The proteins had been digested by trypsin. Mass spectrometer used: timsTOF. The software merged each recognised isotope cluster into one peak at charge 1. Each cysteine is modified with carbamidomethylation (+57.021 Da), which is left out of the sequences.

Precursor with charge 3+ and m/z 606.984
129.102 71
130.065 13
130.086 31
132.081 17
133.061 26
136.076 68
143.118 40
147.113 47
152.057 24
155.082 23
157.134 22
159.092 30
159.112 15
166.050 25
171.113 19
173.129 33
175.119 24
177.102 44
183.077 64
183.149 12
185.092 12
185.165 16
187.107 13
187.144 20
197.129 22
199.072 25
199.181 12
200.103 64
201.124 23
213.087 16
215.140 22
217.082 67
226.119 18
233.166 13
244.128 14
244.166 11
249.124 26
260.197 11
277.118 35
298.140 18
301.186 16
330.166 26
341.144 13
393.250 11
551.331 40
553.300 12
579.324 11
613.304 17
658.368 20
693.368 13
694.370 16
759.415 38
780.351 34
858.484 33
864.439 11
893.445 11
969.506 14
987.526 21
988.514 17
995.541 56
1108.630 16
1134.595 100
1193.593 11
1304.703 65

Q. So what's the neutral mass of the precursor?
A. The expression (m/z − 1.00728) × 3 evaluates to 1817.930 Da.

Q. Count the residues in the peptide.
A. Length: 16 residues.

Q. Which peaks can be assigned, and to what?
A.
y1-18 129.10
y1-17 130.09
y1 147.11
b2-17 183.08
y3^2+ 197.13
b2 200.10
SVG-18 internal 226.12
SVG internal 244.13
EVT internal 330.17
y3 393.25
y5 658.37
y6 759.42
y7 858.48
y8 987.53
y9 1134.60
y11 1304.70

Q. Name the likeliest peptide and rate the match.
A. AQESVGIFEVTHQFVK [very high]